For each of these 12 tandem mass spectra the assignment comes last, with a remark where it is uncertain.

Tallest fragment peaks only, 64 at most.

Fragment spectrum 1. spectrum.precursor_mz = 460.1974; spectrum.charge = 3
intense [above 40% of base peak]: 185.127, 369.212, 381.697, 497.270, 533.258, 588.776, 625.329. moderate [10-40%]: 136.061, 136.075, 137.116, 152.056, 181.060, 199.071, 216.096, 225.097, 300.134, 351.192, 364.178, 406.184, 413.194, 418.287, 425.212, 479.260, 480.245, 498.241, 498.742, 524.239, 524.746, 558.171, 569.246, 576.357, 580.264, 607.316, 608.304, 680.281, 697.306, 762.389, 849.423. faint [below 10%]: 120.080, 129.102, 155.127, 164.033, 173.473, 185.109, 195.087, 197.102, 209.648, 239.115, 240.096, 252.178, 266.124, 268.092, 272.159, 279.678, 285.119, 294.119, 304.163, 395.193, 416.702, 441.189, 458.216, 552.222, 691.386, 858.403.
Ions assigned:
185.127 → y1
272.159 → y2
369.212 → y3
185.109 → y3²⁺
497.270 → y4
625.329 → y5
762.389 → y6
381.697 → y6²⁺
849.423 → y7
425.212 → y7²⁺
498.742 → y8²⁺
216.096 → b2
479.260 → y4-H2O
480.245 → y4-NH3
607.316 → y5-H2O
608.304 → y5-NH3
304.163 → y5-H2O²⁺
416.702 → y7-NH3²⁺
533.258 → y9-H3PO4²⁺
199.071 → b2-NH3
285.119 → b3-H3PO4
197.102 → internal SH-CO
225.097 → internal SH
266.124 → internal HQ
120.080 → immonium F
Top candidate: SQS(ph)FSHQQPSR(+10)
ID confidence: firm
Formula: C47[13C]6H82N15[15N]4O22P
Share of listed intensity explained: 57%
Bonds covered: 9 of 10
Protein: Trafficking protein particle complex subunit 14 (TRAPPC14, Q8WVR3)
Precursor neutral mass: 1377.570 Da

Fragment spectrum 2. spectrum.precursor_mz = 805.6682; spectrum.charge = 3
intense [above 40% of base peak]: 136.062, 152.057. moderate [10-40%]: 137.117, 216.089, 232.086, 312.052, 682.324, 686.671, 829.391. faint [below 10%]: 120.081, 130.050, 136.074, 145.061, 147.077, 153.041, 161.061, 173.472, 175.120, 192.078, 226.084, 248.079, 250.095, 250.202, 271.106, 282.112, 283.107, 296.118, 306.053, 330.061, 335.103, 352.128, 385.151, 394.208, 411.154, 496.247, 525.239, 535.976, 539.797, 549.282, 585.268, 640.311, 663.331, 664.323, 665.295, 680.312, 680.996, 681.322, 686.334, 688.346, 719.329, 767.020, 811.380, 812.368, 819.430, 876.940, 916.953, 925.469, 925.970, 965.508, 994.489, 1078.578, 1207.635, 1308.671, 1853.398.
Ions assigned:
271.106 → y2
385.151 → y3
585.268 → y5
682.324 → y6
829.391 → y7
965.508 → y8
1078.578 → y9
539.797 → y9²⁺
1207.635 → y10
1308.671 → y11
819.430 → y14²⁺
876.940 → y15²⁺
925.469 → y16²⁺
145.061 → b2
664.323 → y6-H2O
665.295 → y6-NH3
811.380 → y7-H2O
812.368 → y7-NH3
916.953 → y16-NH3²⁺
549.282 → internal PSINH
120.081 → immonium F
925.970 → y16²⁺ M+1
Top candidate: SGSS(ph)S(ph)PDSEITELK(+8)FPSINHD
ID confidence: tentative
Alternatives: SGS(ph)SS(ph)PDSEITELK(+8)FPSINHD (speculative); SGS(ph)S(ph)SPDSEITELK(+8)FPSINHD (speculative); S(ph)GSSS(ph)PDSEITELK(+8)FPSINHD (speculative)
Same sequence; the site is what is uncertain.
Protein: CTP synthase 1 (CTPS1, P17812)
Precursor neutral mass: 2413.983 Da

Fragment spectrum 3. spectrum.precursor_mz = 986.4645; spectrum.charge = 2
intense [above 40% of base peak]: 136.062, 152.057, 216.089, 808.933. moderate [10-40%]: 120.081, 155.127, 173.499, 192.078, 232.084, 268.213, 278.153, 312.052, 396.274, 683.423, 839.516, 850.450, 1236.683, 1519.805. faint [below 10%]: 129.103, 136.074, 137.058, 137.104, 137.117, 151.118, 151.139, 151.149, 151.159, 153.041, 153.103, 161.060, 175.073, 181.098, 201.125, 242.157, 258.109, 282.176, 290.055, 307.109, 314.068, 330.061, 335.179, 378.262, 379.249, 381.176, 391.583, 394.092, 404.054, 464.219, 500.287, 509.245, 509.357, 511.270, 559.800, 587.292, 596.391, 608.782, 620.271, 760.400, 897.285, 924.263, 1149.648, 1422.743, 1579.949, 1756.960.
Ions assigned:
155.127 → y1
268.213 → y2
396.274 → y3
509.357 → y4
596.391 → y5
683.423 → y6
839.516 → y8
1149.648 → y10
1236.683 → y11
1422.743 → y13
1519.805 → y14
760.400 → y14²⁺
808.933 → y15²⁺
175.073 → b2
137.117 → y1-H2O
378.262 → y3-H2O
379.249 → y3-NH3
850.450 → y16-H3PO4²⁺
258.109 → b3-H3PO4
509.245 → b6-H3PO4
381.176 → internal PPGE
120.081 → immonium F
136.074 → immonium Y
Top candidate: SST(ph)PPGESYFGVSSLQLK(+8)
ID confidence: good
Formula: C78[13C]6H131N18[15N]2O32P
Share of listed intensity explained: 38%
Bonds covered: 13 of 17
Protein: Serine/arginine repetitive matrix protein 2 (SRRM2, Q9UQ35)
Precursor neutral mass: 1970.914 Da

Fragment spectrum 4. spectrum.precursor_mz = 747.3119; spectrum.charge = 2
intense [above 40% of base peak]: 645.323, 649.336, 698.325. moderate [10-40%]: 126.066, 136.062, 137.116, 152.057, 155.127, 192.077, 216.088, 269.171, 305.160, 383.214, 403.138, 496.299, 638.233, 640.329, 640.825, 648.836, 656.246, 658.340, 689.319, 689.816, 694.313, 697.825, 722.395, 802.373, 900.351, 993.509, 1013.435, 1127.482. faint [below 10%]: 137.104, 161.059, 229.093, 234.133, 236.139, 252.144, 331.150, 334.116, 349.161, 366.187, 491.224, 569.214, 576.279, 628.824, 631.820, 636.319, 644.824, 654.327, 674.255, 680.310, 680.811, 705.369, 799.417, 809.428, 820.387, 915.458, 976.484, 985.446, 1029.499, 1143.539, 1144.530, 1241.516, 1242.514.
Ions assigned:
155.127 → y1
269.171 → y2
383.214 → y3
496.299 → y4
722.395 → y6
809.428 → y7
993.509 → y9
334.116 → b2
137.116 → y1-H2O
252.144 → y2-NH3
366.187 → y3-NH3
705.369 → y6-NH3
976.484 → y9-NH3
236.139 → b2-H3PO4
403.138 → b3-H3PO4
674.255 → b6-H3PO4
900.351 → b8-H3PO4
1013.435 → b9-H3PO4
1127.482 → b10-H3PO4
1241.516 → b11-H3PO4
698.325 → prec-H3PO4²⁺
1242.514 → b11-H3PO4 M+1
Top candidate: S(ph)R(+10)S(ph)PSSPELNNK(+8)
ID confidence: firm
Formula: C41[13C]12H92N12[15N]6O27P2
Share of listed intensity explained: 41%
Bonds covered: 8 of 11
Protein: Serine/arginine repetitive matrix protein 2 (SRRM2, Q9UQ35)
Precursor neutral mass: 1492.609 Da

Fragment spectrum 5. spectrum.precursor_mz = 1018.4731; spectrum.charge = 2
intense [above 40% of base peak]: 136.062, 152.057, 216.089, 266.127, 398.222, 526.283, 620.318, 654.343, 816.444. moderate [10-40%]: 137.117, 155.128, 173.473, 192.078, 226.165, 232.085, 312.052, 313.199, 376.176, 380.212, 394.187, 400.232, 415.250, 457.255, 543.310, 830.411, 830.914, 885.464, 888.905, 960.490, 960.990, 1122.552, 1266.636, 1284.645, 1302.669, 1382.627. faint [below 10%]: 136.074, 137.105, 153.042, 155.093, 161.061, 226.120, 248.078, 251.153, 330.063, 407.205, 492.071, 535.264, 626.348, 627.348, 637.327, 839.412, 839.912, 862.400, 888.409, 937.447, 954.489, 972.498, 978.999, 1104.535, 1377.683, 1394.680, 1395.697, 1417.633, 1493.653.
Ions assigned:
155.128 → y1
226.165 → y2
313.199 → y3
400.232 → y4
457.255 → y5
620.318 → y6
816.444 → y8
1382.627 → y13
888.409 → y16²⁺
398.222 → b3
526.283 → b4
654.343 → b5
137.117 → y1-H2O
885.464 → y9-H3PO4
972.498 → y10-H3PO4
1284.645 → y13-H3PO4
1493.653 → y14-NH3
839.412 → y16-H3PO4²⁺
380.212 → b3-H2O
1122.552 → b10-H3PO4
626.348 → a5
226.120 → internal QP
251.153 → internal IH
266.127 → internal HQ
394.187 → internal HQQ
136.074 → immonium Y
839.912 → y16-H3PO4²⁺ M+1
888.905 → y16²⁺ M+1
Top candidate: FIHQQPQSSS(ph)PVYGSSAK(+8)
ID confidence: fair
Alternatives: FIHQQPQSS(ph)SPVYGSSAK(+8) (speculative); FIHQQPQS(ph)SSPVYGSSAK(+8) (speculative)
Same sequence; the site is what is uncertain.
Protein: Paxillin (PXN, P49023)
Precursor neutral mass: 2034.932 Da

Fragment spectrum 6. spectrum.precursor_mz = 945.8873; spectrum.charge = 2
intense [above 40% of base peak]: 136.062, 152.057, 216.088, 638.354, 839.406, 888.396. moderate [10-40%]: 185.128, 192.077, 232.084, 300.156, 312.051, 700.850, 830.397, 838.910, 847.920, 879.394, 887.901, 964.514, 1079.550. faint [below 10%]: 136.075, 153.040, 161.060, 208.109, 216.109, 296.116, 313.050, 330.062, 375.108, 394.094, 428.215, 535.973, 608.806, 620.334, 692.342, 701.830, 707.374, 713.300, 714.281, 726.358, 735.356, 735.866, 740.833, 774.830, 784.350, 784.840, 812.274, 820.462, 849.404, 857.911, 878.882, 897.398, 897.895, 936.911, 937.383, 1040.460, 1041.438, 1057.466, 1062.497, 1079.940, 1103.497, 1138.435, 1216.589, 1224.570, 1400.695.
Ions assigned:
185.128 → y1
300.156 → y2
428.215 → y3
638.354 → y5
1062.497 → y9
620.334 → y5-H2O
707.374 → y6-H3PO4
820.462 → y7-H3PO4
964.514 → y9-H3PO4
1079.550 → y10-H3PO4
1216.589 → y11-H3PO4
608.806 → y11-H3PO4²⁺
1400.695 → y13-H3PO4
700.850 → y13-H3PO4²⁺
740.833 → y13-H2O²⁺
784.350 → y14-H3PO4²⁺
208.109 → b2-H2O
375.108 → b3-H2O
812.274 → b7-NH3
937.383 → prec-NH3²⁺
784.840 → y14-H3PO4²⁺ M+1
Top candidate: QPS(ph)PSHDGSLS(ph)PLQDR(+10)
ID confidence: good
Formula: C65[13C]6H115N19[15N]4O33P2
Share of listed intensity explained: 25%
Bonds covered: 5 of 15
Protein: Protein phosphatase 1 regulatory subunit 14A (PPP1R14A, Q96A00)
Precursor neutral mass: 1889.760 Da

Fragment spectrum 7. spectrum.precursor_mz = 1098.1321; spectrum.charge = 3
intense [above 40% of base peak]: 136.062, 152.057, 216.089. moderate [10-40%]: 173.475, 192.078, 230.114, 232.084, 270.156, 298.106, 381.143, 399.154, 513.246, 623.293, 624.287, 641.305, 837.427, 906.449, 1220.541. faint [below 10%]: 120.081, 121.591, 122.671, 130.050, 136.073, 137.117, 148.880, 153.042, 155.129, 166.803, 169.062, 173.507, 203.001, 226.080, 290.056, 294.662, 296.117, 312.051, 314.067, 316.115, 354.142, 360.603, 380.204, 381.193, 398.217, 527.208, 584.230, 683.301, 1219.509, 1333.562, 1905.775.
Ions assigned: no assignments
Top candidate: no reliable match
Precursor neutral mass: 3291.374 Da

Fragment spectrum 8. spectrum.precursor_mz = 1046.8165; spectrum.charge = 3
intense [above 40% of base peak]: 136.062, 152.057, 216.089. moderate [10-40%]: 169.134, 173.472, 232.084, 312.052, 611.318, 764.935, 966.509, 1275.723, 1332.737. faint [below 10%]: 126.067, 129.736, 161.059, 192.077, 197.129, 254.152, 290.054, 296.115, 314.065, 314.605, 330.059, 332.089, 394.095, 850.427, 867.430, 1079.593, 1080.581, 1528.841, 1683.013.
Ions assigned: no assignments
Top candidate: unassigned
Precursor neutral mass: 3137.428 Da

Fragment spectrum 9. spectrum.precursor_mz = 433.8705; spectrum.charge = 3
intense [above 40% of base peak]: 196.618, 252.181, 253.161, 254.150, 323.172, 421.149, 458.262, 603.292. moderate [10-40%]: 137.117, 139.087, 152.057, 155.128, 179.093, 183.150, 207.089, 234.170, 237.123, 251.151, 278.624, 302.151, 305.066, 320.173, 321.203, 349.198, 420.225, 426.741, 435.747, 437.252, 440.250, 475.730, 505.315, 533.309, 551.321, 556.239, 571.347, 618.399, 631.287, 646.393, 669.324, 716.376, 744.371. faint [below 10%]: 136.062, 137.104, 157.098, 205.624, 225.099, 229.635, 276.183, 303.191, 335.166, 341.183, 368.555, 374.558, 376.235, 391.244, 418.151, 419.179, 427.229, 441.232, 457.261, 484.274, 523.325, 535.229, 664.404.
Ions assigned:
155.128 → y1
252.181 → y2
419.179 → y3
556.239 → y4
278.624 → y4²⁺
669.324 → y5
335.166 → y5²⁺
254.150 → b2
421.149 → b3
631.287 → b5
744.371 → b6
137.117 → y1-H2O
234.170 → y2-H2O
321.203 → y3-H3PO4
458.262 → y4-H3PO4
229.635 → y4-H3PO4²⁺
571.347 → y5-H3PO4
391.244 → y7-H3PO4²⁺
237.123 → b2-NH3
323.172 → b3-H3PO4
420.225 → b4-H3PO4
533.309 → b5-H3PO4
646.393 → b6-H3PO4
475.730 → b8-H3PO4²⁺
603.292 → a5
716.376 → a6
251.151 → internal IH
305.066 → internal HS(ph)
418.151 → internal IHS(ph)
Top candidate: SR(+10)S(ph)PIIHS(ph)PK(+8)
ID confidence: firm
Formula: C37[13C]12H86N10[15N]6O20P2
Share of listed intensity explained: 60%
Bonds covered: 7 of 9
Protein: Pre-mRNA cleavage complex 2 protein Pcf11 (PCF11, O94913)
Precursor neutral mass: 1298.590 Da

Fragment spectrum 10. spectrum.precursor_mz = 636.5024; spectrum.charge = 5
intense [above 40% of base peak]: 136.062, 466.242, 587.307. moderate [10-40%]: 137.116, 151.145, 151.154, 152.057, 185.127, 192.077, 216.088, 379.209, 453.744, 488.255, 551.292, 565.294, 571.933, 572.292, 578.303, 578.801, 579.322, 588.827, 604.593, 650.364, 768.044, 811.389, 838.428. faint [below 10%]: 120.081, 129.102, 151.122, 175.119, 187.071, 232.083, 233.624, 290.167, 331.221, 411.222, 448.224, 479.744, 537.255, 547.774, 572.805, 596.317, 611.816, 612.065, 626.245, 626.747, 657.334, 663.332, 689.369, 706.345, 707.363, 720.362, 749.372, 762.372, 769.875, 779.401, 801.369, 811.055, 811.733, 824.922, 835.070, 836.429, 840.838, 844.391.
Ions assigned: no assignments
Top candidate: not identified
Precursor neutral mass: 3177.476 Da

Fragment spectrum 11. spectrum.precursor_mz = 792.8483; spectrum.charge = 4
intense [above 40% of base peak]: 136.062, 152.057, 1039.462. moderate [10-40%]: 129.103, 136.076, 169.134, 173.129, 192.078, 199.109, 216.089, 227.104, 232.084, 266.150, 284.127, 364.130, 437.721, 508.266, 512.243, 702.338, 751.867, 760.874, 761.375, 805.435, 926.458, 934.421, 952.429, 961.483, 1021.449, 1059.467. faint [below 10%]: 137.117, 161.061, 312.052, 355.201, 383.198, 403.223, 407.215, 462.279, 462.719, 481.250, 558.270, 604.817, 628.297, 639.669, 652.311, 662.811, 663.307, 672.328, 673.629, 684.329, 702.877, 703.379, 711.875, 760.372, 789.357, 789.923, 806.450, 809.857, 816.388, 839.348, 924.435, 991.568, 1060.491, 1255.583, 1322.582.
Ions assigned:
407.215 → y3
508.266 → y4
805.435 → y7
403.223 → y7²⁺
1059.467 → y9
1255.583 → y11
628.297 → y11²⁺
809.857 → y14²⁺
558.270 → b5
702.338 → b7
789.357 → b8
952.429 → b9
1039.462 → b10
1322.582 → b13
137.117 → y1-H2O
437.721 → y8-H3PO4²⁺
961.483 → y9-H3PO4
481.250 → y9-H3PO4²⁺
662.811 → y12-H3PO4²⁺
760.874 → y14-H3PO4²⁺
684.329 → b7-H2O
934.421 → b9-H2O
1021.449 → b10-H2O
173.129 → a2
924.435 → a9
284.127 → internal PEG
364.130 → internal PVS(ph)
383.198 → internal PEGV
512.243 → internal PEGVE
136.076 → immonium Y
663.307 → y12-H3PO4²⁺ M+1
761.375 → y14-H3PO4²⁺ M+1
806.450 → y7 M+1
Top candidate: SLGYHGSSYSPEGVEPVS(ph)PVSS(ph)PSLTHDK(+8)
ID confidence: good
Alternatives: SLGYHGSSYSPEGVEPVS(ph)PVS(ph)SPSLTHDK(+8) (speculative)
Same sequence; the site is what is uncertain.
Formula: C125[13C]6H200N32[15N]2O53P2
Share of listed intensity explained: 47%
Bonds covered: 12 of 28
Protein: Nuclear receptor corepressor 2 (NCOR2, Q9Y618)
Precursor neutral mass: 3167.364 Da

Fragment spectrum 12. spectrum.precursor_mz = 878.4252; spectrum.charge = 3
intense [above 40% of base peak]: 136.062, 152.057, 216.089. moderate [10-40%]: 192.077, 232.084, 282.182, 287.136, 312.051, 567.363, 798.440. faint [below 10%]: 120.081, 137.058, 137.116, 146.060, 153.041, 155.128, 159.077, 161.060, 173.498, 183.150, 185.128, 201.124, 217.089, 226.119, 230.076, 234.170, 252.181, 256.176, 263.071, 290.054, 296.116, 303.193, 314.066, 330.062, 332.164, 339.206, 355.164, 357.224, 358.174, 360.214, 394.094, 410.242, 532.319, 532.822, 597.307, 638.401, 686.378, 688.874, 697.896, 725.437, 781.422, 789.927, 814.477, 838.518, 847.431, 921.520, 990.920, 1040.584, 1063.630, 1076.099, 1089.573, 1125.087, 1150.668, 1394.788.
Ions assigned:
155.128 → y1
256.176 → y2
357.224 → y3
567.363 → y5
638.401 → y6
725.437 → y7
838.518 → y8
1063.630 → y10
532.319 → y10²⁺
1150.668 → y11
1394.788 → y13
697.896 → y13²⁺
814.477 → y15²⁺
159.077 → b2
287.136 → b3
358.174 → b4
137.116 → y1-H2O
1089.573 → y21-H3PO4²⁺
1125.087 → y22-H3PO4²⁺
597.307 → b7-H3PO4
282.182 → internal API
332.164 → internal PFS
339.206 → internal PQL
532.822 → y10²⁺ M+1
Top candidate: TGQAGS(ph)LSGS(ph)PK(+8)PFSPQLSAPITTK(+8)
ID confidence: tentative
Alternatives: TGQAGSLS(ph)GS(ph)PK(+8)PFSPQLSAPITTK(+8) (speculative); TGQAGS(ph)LS(ph)GSPK(+8)PFSPQLSAPITTK(+8) (speculative)
Same sequence; the site is what is uncertain.
Protein: MYND-type zinc finger-containing chromatin reader ZMYND8 (ZMYND8, Q9ULU4)
Precursor neutral mass: 2632.254 Da

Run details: The sample derives from Homo sapiens. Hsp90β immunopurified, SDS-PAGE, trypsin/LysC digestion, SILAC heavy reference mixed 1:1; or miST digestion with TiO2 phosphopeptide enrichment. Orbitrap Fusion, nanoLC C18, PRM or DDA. What were the spectra measured on? Orbitrap Fusion.